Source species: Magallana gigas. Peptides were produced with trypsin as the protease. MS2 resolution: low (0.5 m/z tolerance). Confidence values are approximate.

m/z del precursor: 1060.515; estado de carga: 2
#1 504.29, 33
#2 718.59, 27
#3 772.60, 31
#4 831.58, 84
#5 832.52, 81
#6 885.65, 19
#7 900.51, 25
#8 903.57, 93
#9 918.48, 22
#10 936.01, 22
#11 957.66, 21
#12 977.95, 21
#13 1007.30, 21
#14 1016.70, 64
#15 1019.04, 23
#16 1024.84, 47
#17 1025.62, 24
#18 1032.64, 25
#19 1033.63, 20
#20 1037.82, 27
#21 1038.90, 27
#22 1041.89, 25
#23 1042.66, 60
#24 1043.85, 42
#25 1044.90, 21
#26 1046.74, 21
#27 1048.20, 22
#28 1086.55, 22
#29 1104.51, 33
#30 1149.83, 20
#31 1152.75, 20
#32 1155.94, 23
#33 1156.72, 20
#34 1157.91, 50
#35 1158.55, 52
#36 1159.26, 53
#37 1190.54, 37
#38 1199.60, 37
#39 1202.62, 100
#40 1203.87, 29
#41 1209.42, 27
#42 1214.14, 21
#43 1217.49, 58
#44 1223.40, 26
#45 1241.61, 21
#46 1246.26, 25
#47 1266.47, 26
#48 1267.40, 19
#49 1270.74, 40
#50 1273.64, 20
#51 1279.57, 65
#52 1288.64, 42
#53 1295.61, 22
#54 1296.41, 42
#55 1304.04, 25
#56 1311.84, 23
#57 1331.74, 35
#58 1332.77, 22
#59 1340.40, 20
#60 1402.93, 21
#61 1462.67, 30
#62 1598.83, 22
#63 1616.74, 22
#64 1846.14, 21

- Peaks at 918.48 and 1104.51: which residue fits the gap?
  Subtraction gives 186.03, which matches the residue mass of tryptophan (W) (186.08).

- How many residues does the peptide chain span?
  Number of residues: 19.

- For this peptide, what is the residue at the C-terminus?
  Lysine, i.e. K.

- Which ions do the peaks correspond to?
  y4+ (504.29), y6+ (718.59), y8+ (903.57), y9+ (1016.70), y10+ (1202.62), y11+ (1331.74), y12+ (1462.67), b9+ (918.48), b10+ (1104.51), b11+ (1217.49), b12+ (1288.64), b15+ (1616.74), b10-H2O+ (1086.55), b11-H2O+ (1199.60), b15-H2O+ (1598.83), y11+ isotope (1332.77)

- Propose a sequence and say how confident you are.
  #1 GTGLEEAMEWLANTLTQQK: confident

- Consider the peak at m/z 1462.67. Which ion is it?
  The ion y12+ accounts for m/z 1462.67: the last 12 residues (MEWLANTLTQQK), charge 1+.

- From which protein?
  ADP-ribosylation factor-like protein 1 (A0A8W8MW27), residues 162 to 180 (other genes whose proteins hold it: 1).

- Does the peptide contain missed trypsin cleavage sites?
  There are none.